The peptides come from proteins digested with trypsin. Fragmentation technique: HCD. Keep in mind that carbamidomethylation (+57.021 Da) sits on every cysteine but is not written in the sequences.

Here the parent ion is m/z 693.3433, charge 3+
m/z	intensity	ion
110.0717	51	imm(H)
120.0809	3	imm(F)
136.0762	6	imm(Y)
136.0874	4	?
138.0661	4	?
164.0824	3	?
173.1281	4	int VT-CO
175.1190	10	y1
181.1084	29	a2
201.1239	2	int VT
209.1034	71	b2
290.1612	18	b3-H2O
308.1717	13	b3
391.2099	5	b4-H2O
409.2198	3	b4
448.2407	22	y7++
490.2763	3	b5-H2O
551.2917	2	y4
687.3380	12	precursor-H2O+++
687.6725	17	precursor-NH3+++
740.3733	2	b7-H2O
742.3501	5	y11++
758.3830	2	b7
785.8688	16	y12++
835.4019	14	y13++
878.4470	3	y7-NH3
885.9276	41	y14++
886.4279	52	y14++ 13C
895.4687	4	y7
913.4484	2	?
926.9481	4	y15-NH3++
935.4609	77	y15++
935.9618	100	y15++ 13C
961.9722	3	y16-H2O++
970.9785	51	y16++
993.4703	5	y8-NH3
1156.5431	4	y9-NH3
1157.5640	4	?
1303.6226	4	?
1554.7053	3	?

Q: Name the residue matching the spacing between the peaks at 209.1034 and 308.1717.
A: The peaks are 99.0683 apart, matching valine (V) with residue mass 99.0684.

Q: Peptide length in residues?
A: 17 residues.

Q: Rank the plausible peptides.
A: HAVTVSYFYDSTRNVYR
Confidence: firm

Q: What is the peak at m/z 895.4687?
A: The peak at m/z 895.4687 is assigned to y7, which represents the last 7 residues (STRNVYR), charge 1+.